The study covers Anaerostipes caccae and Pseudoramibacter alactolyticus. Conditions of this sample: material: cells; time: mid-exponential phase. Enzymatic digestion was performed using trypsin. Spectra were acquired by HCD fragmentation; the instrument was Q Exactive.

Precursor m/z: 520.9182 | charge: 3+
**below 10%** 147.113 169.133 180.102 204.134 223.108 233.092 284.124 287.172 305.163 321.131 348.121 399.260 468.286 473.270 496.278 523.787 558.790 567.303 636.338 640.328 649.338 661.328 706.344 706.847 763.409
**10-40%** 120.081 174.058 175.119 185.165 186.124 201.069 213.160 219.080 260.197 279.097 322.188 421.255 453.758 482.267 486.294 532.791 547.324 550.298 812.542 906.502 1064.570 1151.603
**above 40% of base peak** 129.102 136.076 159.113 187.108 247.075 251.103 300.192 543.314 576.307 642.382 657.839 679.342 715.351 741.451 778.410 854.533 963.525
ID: MDYSTGKVEEVFR (prob. 99%)
Modifications: none | Mass error: +2.4 ppm | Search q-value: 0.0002 | Protein match: GGGtGRT protein (ANACAC_01373, B0MCT1) | Location: 177-189 | Observed mass: 1559.733 Da
Identified fragments: 175.12 [y1 +R]; 322.19 [y2 +F]; 421.26 [y3 +V]; 550.30 [y4 +E]; 679.34 [y5 +E]; 778.41 [y6 +V]; 906.50 [y7 +K]; 453.76 [y7++]; 963.53 [y8 +G]; 482.27 [y8++]; 1064.57 [y9 +T]; 532.79 [y9++]; 1151.60 [y10 +S]; 576.31 [y10++]; 657.84 [y11++ +Y]; 715.35 [y12++ +D]; 247.08 [b2 +MD]; 305.16 [y2-NH3]; 661.33 [y5-H2O]; 523.79 [y9-H2O++]; 567.30 [y10-H2O++]; 706.34 [y12-H2O++]; 219.08 [a2]; 186.12 [GK internal]; 223.11 [YS-CO internal]; 233.09 [YS-H2O internal]; 251.10 [YS internal]; 279.10 [DY internal]; 287.17 [TGK internal]; 120.08 [F immonium]; 136.08 [Y immonium]; 706.85 [y12-H2O++ iso1]
Probable second peptide in the scan: SVIVVGPELK (2+, m/z 520.82): 147.11 [y1]; 187.11 [b2]; 260.20 [y2]; 300.19 [b3]; 399.26 [b4]; 486.29 [y4]; 543.31 [y5]; 642.38 [y6]; 741.45 [y7]; 854.53 [y8]